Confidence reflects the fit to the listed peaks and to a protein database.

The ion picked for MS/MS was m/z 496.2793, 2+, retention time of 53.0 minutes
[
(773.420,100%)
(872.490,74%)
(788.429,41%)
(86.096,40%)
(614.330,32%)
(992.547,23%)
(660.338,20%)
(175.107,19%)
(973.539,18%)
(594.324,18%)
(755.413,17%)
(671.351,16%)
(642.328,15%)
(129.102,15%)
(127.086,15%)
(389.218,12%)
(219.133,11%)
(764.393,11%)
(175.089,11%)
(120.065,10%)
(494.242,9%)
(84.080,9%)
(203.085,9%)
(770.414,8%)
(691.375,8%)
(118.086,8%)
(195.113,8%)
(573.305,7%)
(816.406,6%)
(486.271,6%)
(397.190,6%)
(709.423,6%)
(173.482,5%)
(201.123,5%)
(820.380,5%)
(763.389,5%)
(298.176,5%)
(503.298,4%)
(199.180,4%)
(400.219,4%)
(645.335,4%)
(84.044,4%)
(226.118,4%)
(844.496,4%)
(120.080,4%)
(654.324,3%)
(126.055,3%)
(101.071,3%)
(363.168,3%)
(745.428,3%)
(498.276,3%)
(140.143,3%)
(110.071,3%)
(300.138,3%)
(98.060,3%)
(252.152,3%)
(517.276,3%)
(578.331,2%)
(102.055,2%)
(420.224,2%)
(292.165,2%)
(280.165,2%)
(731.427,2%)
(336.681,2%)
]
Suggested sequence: KM(ox)SPLSIVT
P(correct): 99%
Bonds covered: 5 of 8; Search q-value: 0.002; From protein: Acyl-coenzyme A thioesterase 9, mitochondrial (ACOT9, Q9Y305); Position in protein: 138-146; Protein's organism: Homo sapiens; Order not shown by the fragments: K1-S3, P4-L5
Interpreted peaks:
* 84.080 = imm(K-NH3)
* 86.096 = imm(L/I)
* 102.055 = y1-H2O
* 120.065 = y1
* 201.123 = y2-H2O
* 219.133 = y2
* 280.165 = int SPL-H2O
* 298.176 = int SPL
* 363.168 = b3
* 573.305 = b5
* 642.328 = b6-H2O
* 660.338 = b6
* 709.423 = b7-CH4SO
* 745.428 = a7
* 755.413 = b7-H2O
* 773.420 = b7
* 844.496 = a8
* 872.490 = b8
Further peaks fit a co-eluting peptide: AMPPPPPQGV (2+), giving y1 118.086, y2 175.107, b2 203.085, b3 300.138, b4 397.190, y4 400.219, b5 494.242, y6 594.324, y7 691.375, y8 788.429, b8 816.406

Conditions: Sample source (organism): Homo sapiens. Sample details: run type: fraction series; strain: SK-N-MC expressing HLA-A*02:01; material: cells; health: Ewing sarcoma; treatment: untreated; extract: HLA class I peptides (bb7.2 immunoprecipitation); fraction: 2. Prep note: protease digestion skipped. Mass spectrometer: Orbitrap Fusion.